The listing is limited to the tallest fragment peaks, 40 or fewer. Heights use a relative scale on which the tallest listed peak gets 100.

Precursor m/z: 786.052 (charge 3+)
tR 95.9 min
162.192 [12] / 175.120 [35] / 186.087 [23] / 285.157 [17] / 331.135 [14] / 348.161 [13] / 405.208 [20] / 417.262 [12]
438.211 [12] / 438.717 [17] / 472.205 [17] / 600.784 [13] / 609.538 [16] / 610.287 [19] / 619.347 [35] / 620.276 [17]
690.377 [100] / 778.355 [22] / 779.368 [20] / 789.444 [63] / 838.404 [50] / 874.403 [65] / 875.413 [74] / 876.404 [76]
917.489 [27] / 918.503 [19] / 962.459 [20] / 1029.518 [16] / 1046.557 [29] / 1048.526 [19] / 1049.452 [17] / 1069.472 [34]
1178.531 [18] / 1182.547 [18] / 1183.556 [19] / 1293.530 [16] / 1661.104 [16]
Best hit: NAVLEHM[Oxidation]EELQEQVATLTER
Match probability: 0.99
Other candidates: n/a
Modified residues: oxidation on M7
Formula: C98H162N28O37S
Calculated mass: 2355.1376 Da
Matched intensity: 47%
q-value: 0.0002
From protein: Formin-like protein 1 (Fmnl1, Q9JL26)
Position in protein: 394-413
Protein's organism: Mus musculus
Observed mass: 2355.134 Da
Fragment assignments: y1+ (175.120) | b2+ (186.087) | b3+ (285.157) | y3+ (405.208) | y5+ (619.347) | y6+ (690.377) | y7+ (789.444) | y14-NH3++ (838.404) | y8+ (917.489) | y9-NH3+ (1029.518) | y9+ (1046.557) | b9+ (1069.472) | b10+ (1182.547) | b10+ 13C (1183.556)

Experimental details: Biological source: Mus musculus. Digestion of the proteins employed trypsin. Data were collected with HCD fragmentation on Orbitrap Exploris 480.